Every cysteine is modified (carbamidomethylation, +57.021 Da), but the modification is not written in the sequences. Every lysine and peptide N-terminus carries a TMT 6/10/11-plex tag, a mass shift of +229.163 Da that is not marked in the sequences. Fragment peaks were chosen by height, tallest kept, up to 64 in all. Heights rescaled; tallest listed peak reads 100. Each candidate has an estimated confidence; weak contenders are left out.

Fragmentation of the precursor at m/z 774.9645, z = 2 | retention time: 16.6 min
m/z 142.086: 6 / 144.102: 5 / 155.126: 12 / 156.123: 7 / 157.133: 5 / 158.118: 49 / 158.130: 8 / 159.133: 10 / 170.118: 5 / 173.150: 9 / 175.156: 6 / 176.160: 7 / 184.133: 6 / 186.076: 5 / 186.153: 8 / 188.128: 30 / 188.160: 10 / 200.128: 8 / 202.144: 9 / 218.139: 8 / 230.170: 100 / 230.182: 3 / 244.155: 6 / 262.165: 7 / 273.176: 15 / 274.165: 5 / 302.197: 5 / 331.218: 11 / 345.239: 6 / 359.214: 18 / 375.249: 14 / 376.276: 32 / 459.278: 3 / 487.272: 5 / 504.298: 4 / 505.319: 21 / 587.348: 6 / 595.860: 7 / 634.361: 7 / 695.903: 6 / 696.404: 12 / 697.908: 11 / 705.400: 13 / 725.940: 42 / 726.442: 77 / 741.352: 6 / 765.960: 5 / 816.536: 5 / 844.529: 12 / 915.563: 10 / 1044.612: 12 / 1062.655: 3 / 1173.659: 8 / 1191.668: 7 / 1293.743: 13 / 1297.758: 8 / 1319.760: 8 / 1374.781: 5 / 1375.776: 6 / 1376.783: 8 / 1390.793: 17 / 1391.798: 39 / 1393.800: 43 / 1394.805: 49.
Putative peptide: EQKAEEK (99%)
Elemental formula: C59[13C]12H120N13[15N]3O21
Bonds covered: 6 of 6
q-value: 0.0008
What each peak is: y1+ (376.276), y2+ (505.319), y3+ (634.361), y4+ (705.400), y5+ (1062.655), y6++ (595.860), b1+ (359.214), b2+ (487.272), b3+ (844.529), b4+ (915.563), b5+ (1044.612), b6+ (1173.659), y6-NH3++ (587.348), a1+ (331.218), a2+ (459.278), a3+ (816.536), parent-H2O++ (765.960), intact tag (230.170)

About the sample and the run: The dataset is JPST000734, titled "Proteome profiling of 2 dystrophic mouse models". Species sampled: Mus musculus. Sample conditions: strain: C57BL/6 background; material: tibialis anterior muscle; health: mixed: healthy and Duchenne muscular dystrophy models; time: 16 weeks of age; multiplexed genotypes: wild type, mdx, mdx52 (3 mice each); fraction: IEF fraction 69. The enzyme used for digestion was trypsin. Spectra were recorded on Q Exactive using HCD fragmentation.